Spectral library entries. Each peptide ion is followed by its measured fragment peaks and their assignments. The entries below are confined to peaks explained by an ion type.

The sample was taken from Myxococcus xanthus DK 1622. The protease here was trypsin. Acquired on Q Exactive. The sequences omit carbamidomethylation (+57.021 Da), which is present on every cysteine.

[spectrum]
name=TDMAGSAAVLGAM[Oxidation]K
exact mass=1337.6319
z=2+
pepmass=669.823
peak 104.053 / 684 (imm M)
peak 129.103 / 999 (y1-H2O+)
peak 130.087 / 337 (y1-NH3+)
peak 147.113 / 595 (y1+)
peak 189.086 / 79 (a2+)
peak 212.102 / 77 (int. SAA-H2O)
peak 217.082 / 623 (b2+)
peak 230.113 / 393 (int. SAA)
peak 294.148 / 138 (y2+)
peak 348.121 / 273 (b3+)
peak 358.208 / 61 (y4-CH4SO+)
peak 365.186 / 55 (y3+)
peak 422.206 / 179 (y4+)
peak 535.288 / 185 (y5+)
peak 634.348 / 58 (y6+)
peak 705.395 / 159 (y7+)
peak 776.432 / 126 (y8+)
peak 856.487 / 194 (y10-CH4SO+)
peak 863.463 / 135 (y9+)
peak 920.477 / 355 (y10+)
peak 927.524 / 57 (y11-CH4SO+)
peak 991.517 / 187 (y11+)
peak 1122.556 / 60 (y12+)
Reliability: 99%

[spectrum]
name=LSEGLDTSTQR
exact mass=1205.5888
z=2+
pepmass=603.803
peak 84.045 / 70 (imm E-H2O)
peak 86.097 / 999 (imm L/I)
peak 101.072 / 75 (imm Q)
peak 102.055 / 255 (imm E)
peak 158.093 / 42 (y1-NH3+)
peak 171.113 / 37 (int. GL)
peak 173.128 / 209 (a2+)
peak 175.119 / 303 (y1+)
peak 183.113 / 148 (b2-H2O+)
peak 189.087 / 58 (int. TS)
peak 201.124 / 204 (b2+)
peak 217.082 / 70 (int. SE)
peak 274.105 / 62 (int. SEG)
peak 303.177 / 38 (y2+)
peak 312.156 / 41 (b3-H2O+)
peak 387.188 / 41 (b4+)
peak 491.254 / 209 (y4+)
peak 592.305 / 417 (y5+)
peak 707.335 / 415 (y6+)
peak 820.417 / 130 (y7+)
peak 877.434 / 461 (y8+)
peak 1006.467 / 212 (y9+)
peak 1093.509 / 183 (y10+)
Reliability: 99%